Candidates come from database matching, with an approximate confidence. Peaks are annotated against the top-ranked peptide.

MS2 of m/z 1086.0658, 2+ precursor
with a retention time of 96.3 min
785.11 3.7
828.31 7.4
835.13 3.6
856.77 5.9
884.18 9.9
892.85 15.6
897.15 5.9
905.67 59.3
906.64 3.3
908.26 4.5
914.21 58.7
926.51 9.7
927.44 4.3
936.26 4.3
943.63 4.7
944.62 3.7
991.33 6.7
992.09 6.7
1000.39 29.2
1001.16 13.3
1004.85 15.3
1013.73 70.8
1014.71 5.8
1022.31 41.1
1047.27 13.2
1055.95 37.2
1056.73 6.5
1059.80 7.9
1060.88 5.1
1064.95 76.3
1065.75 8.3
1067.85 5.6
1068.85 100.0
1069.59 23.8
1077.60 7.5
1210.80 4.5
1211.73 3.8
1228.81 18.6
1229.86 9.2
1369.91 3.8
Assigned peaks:
m/z 1228.81: y10
m/z 1000.39: y17++
m/z 828.31: b7
m/z 914.21: b15++
m/z 1210.80: y10-H2O
m/z 926.51: b8-NH3
m/z 927.44: b8-NH3 isotope
m/z 1229.86: y10 isotope
Best candidate: [Carbamyl]-EANVSFHDRLREITDVVK
Assignment confidence: 0.35
Alternative assignments: none of these, probability 0.65
Precursor neutral mass: 2170.117 Da

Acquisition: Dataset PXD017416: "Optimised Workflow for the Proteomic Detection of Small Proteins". The origin of the sample is Bacillus subtilis subsp. subtilis str. 168. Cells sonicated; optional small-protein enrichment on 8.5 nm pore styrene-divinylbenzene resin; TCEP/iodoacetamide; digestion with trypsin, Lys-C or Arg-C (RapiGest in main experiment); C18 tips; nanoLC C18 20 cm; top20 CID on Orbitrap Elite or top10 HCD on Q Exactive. Sample details: strain: 168 trp+; material: cells; extract: Lys-C digest; method: LTQ Orbitrap Elite, CID. Protein digestion was performed with trypsin. The fragmentation method was CID. Fragment masses are of low resolution, good to about 0.5 m/z.